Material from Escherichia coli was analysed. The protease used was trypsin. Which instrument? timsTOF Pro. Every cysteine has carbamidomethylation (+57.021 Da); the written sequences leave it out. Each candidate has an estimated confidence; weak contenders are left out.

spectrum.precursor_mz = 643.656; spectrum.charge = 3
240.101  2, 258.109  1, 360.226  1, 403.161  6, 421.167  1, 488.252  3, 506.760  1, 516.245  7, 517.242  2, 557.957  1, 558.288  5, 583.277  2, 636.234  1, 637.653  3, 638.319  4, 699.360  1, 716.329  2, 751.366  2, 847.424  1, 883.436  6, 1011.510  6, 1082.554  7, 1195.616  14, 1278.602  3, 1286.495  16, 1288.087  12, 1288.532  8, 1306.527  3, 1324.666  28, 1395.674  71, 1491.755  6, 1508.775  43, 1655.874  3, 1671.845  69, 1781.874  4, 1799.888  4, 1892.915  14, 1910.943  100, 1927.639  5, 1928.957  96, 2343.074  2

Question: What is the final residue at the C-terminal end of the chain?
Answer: Arginine [R].

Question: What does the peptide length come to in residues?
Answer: 16 residues in total.

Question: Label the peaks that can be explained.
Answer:
883.436  y7
1011.510  y8 +Q
1082.554  y9 +A
1195.616  y10 +L
1324.666  y11 +E
1395.674  y12 +A
1508.775  y13 +L
1671.845  y14 +Y
557.957  y14^3+
1799.888  y15 +Q
258.109  b2 +EQ
421.167  b3 +Y
847.424  b7
1491.755  y13-NH3
1781.874  y15-H2O
240.101  b2-H2O
403.161  b3-H2O
516.245  b4-H2O
716.329  b6-H2O
583.277  b10-H2O^2+
637.653  precursor-H2O^3+
1928.957  precursor

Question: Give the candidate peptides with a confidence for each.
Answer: EQYLAELAQHEQEGKR
Estimated confidence: 99%